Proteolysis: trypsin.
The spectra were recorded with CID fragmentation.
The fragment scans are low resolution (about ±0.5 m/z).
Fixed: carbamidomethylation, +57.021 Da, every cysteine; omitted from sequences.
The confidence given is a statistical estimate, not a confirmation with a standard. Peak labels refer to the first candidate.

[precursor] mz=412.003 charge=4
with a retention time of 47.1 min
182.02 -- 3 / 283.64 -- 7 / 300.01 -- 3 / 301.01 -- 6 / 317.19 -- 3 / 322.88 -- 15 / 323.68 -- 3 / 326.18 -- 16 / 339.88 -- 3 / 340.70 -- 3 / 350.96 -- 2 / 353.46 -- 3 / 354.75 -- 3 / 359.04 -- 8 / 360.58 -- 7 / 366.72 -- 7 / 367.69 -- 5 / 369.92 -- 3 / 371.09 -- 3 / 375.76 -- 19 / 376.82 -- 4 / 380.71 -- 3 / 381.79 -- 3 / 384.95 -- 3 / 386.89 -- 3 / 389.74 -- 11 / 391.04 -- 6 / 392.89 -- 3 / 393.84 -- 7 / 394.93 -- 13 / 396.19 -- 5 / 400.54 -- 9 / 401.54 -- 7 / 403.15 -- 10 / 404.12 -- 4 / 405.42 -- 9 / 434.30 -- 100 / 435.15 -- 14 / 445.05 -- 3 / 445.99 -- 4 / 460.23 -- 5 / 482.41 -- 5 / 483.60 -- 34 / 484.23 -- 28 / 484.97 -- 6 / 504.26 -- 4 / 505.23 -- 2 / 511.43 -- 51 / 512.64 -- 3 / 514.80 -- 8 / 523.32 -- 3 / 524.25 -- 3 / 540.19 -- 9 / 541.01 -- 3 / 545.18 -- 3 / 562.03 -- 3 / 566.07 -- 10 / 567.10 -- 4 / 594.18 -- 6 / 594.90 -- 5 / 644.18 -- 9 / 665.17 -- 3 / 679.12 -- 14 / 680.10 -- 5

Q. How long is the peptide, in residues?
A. Number of residues: 15.

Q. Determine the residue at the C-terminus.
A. That is arginine (R).

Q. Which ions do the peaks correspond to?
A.
- y3, 359.04
- y7^2, 405.42
- y8^2, 434.30
- y9^2, 483.60
- y9^3, 322.88
- y14^3, 511.43
- b5, 566.07
- b6, 679.12
- b7^2, 389.74
- b12^2, 644.18
- y10^2 or y5-17, 540.19
- b5+i, 567.10
- b6+i, 680.10

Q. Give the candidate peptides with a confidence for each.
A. LSHLDIVGRPVVALR 0.99

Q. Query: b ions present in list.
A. b5, b6, b7 and b12.